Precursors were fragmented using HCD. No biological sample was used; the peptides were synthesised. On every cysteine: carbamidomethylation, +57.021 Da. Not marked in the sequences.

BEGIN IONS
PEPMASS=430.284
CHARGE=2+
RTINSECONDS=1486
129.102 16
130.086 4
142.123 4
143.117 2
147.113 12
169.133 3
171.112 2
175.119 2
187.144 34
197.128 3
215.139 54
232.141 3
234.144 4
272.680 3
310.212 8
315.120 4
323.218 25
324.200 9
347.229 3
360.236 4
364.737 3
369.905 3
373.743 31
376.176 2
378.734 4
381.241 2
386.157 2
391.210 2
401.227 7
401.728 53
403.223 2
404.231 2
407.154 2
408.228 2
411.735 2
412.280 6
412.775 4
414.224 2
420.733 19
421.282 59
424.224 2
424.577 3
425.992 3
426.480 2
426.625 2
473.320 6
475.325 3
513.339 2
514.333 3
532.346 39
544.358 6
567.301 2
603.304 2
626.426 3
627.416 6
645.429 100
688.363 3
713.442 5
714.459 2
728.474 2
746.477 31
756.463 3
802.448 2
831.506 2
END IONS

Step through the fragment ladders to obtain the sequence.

With m/z 430.284 and charge 2+, the precursor has a neutral mass of 858.553 Da.

y ladder, read from the C-terminal end, beginning with water plus a proton (19.018):
y1 147.113: +128.095 = K
y2 234.144: +87.031 = S
y3 347.229: +113.085 = L/I
y4 475.325: +128.096 = K
y5 532.346: +57.021 = G
y6 645.429: +113.083 = L/I
y7 746.477: +101.048 = T
Taking the last y ion from MH+ leaves 113.08 = L/I

b series from the N-terminal end, starting value H+ (1.007):
b2 215.139: +214.132 = a mass that would fit L/I + T
b? 513.339: +298.200 = a gap (residues unknown)
b? 626.426: +113.087 = L/I
From the last b ion to the whole peptide (MH+, less water): 215.12 = a mass that would fit K + S

Peptide match LTIGKISK; calc. mass 858.554 Da. The masses do not tell L from I, so that choice is not read from the ladders.

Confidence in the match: 0.99
Annotated peaks: y1 147.113 | y2 234.144 | y3 347.229 | y4 475.325 | y5 532.346 | y6 645.429 | y6++ 323.218 | y7 746.477 | y7++ 373.743 | b2 215.139 | b5 513.339 | b6 626.426 | y1-H2O 129.102 | y1-NH3 130.086 | y5-H2O 514.333 | y6-H2O 627.416 | y7-H2O 728.474 | y7-H2O++ 364.737 | b2-H2O 197.128 | b3-H2O 310.212 | a2 187.144 | p-H2O++ 421.282 | int IG-CO 143.117 | int IG 171.112